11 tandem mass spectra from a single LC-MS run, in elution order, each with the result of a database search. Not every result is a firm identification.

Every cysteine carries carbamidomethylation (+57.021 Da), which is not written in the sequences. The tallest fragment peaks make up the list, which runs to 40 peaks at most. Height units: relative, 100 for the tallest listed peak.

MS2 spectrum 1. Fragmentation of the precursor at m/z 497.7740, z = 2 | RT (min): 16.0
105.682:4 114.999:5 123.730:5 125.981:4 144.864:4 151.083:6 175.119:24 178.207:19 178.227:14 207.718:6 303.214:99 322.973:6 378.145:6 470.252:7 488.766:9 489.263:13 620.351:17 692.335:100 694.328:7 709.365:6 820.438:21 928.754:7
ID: no confident match

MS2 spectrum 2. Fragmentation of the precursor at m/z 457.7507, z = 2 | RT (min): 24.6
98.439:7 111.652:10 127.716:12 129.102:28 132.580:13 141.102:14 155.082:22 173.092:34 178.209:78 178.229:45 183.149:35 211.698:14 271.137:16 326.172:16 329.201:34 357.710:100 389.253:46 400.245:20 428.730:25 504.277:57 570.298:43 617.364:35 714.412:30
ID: EAPIDK(gg)K, high; else EAPIDKK(gg), very low
Same sequence; the site is what is uncertain.
Mods: a diglycine remnant of ubiquitin on K6
Calculated mass: 913.4869 Da
What each peak is (first sequence):
- 389.253: y2
- 504.277: y3
- 617.364: y4
- 714.412: y5
- 357.710: y5++
- 129.102: y1-H2O
- 173.092: a2
- 326.172: PID internal

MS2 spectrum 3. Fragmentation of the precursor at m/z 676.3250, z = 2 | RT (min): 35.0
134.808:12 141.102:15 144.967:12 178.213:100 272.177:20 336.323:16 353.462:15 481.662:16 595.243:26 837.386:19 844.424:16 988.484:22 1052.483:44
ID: IWSQK(gg)SGM(ox)ER, high
Mods: a diglycine remnant of ubiquitin on K5 and oxidation on M8
Calculated mass: 1350.6350 Da
Species: Homo sapiens
What each peak is:
- 595.243: y5
- 837.386: y6
- 1052.483: y8
- 844.424: b6
- 988.484: y8-CH4SO
- 272.177: a2

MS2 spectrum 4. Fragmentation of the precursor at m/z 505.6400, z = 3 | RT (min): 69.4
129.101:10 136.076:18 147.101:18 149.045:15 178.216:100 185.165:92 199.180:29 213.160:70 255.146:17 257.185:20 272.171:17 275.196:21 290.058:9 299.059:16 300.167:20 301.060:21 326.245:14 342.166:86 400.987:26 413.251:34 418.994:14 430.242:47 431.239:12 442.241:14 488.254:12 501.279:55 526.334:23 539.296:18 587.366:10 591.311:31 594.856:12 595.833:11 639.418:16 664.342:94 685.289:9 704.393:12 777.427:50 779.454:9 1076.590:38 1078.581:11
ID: IVLLGK(gg)IYAGTPR, very high
Mods: a diglycine remnant of ubiquitin on K6
Calculated mass: 1513.8980 Da
Species: Homo sapiens
What each peak is:
- 272.171: y2
- 430.242: y4
- 501.279: y5
- 664.342: y6
- 777.427: y7
- 1076.590: y9
- 213.160: b2
- 326.245: b3
- 255.146: y2-NH3
- 185.165: a2
- 300.167: GK(gg) internal
- 413.251: LGK(gg) internal
- 526.334: LLGK(gg) internal
- 136.076: imm Y

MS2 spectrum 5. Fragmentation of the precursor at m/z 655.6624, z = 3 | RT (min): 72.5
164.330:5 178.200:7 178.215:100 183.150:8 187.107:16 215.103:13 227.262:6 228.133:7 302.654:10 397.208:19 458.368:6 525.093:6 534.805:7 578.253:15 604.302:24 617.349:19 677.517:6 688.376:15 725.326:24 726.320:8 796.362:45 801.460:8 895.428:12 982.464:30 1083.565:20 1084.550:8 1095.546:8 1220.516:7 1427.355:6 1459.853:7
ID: unassigned
Several fragments fit a peptide of similar m/z: DVLSVAFSSDNR [z=2] - b2 215.103, y5 578.253, y6 725.326, y7 796.362, y8 895.428, y9 982.464, y10 1095.546

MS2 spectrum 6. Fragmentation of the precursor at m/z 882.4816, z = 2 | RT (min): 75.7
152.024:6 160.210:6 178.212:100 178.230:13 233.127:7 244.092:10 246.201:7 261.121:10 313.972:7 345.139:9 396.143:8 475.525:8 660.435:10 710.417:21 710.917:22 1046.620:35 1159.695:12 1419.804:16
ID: (ac)-SGGTPYIGSK(gg)ISLISK, high
Mods: acetylation on the N-terminus and a diglycine remnant of ubiquitin on K10
Calculated mass: 1762.9465 Da
Species: Homo sapiens
What each peak is:
- 660.435: y6
- 1046.620: y9
- 1159.695: y10
- 1419.804: y12
- 710.417: y12++
- 244.092: b3
- 345.139: b4
- 710.917: y12++ isotope

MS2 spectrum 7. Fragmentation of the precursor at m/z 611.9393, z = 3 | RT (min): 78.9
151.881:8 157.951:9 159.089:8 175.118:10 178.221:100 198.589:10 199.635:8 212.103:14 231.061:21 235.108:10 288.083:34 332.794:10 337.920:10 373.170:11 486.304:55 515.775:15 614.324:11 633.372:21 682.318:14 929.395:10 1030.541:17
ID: unknown

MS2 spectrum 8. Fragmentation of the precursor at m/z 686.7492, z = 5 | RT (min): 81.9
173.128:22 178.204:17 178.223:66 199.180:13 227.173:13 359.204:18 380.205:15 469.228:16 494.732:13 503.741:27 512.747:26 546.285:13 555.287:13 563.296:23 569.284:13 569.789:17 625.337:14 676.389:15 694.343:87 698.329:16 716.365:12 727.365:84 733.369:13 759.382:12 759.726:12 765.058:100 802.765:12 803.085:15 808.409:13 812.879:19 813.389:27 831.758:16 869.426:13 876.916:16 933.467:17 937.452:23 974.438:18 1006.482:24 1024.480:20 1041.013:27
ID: HK(gg)LGGGSGESILVSQLQHGLTLEFEHSDSPR, high
Mods: a diglycine remnant of ubiquitin on K2
Calculated mass: 3428.7073 Da
Species: Homo sapiens
What each peak is:
- 359.204: y3
- 698.329: y6
- 974.438: y8
- 812.879: y14++
- 876.916: y15++
- 933.467: y16++
- 1041.013: y18++
- 694.343: y18+++
- 727.365: y19+++
- 765.058: y20+++
- 802.765: y21+++
- 831.758: y22+++
- 380.205: b2
- 808.409: b8
- 937.452: b9
- 469.228: b9++
- 1024.480: b10
- 512.747: b10++
- 569.284: b11++
- 733.369: b7-H2O
- 1006.482: b10-H2O
- 503.741: b10-H2O++
- 569.789: b11++ isotope

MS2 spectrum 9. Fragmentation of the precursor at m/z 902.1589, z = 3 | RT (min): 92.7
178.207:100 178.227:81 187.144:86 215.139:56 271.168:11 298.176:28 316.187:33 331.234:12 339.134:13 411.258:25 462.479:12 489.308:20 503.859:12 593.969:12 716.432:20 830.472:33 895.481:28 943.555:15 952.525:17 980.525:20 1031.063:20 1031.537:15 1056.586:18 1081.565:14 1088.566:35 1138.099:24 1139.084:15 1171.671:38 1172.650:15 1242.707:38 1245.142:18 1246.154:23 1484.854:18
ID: unassigned

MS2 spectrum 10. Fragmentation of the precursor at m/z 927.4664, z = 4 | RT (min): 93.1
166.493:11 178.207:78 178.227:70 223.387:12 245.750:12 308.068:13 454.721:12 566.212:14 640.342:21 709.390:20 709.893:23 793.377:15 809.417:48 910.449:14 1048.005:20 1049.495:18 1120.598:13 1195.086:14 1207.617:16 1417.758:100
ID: HKSDVEIPATVTAFSFEDDTVPLSPLK(gg)YMAQR, low
What each peak is:
- 910.449: y6
- 1120.598: y8
- 1207.617: y9
- 1417.758: y11
- 709.390: y11++
- 809.417: b7
- 709.893: y11++ isotope

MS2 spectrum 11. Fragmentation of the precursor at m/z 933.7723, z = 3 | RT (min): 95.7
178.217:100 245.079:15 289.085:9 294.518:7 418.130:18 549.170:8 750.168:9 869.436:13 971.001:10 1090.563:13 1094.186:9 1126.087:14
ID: (ac)-MDEMATTQISKDELDELK(gg)EAFAK, very low; else (ac)-MDEMATTQISK(gg)DELDELKEAFAK, very low
Same sequence; the site is what is uncertain.
What each peak is (first sequence):
- 1090.563: y18++
- 1126.087: y19++
- 289.085: b2
- 418.130: b3
- 549.170: b4

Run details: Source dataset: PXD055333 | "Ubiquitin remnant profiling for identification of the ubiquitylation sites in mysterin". The sample was obtained from Homo sapiens. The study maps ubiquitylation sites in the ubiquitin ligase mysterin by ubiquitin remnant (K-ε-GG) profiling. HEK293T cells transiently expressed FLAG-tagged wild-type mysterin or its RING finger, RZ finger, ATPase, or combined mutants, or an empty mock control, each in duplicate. Sample conditions: strain: HEK293T; material: cells; genotype: mysterin ATPase mutant (K2426A/K2775A) overexpression; extract: K-ε-GG ubiquitin remnant peptide enrichment. Digestion protease: trypsin. The fragmentation method was HCD, and the measurements were made on Orbitrap Fusion Lumos.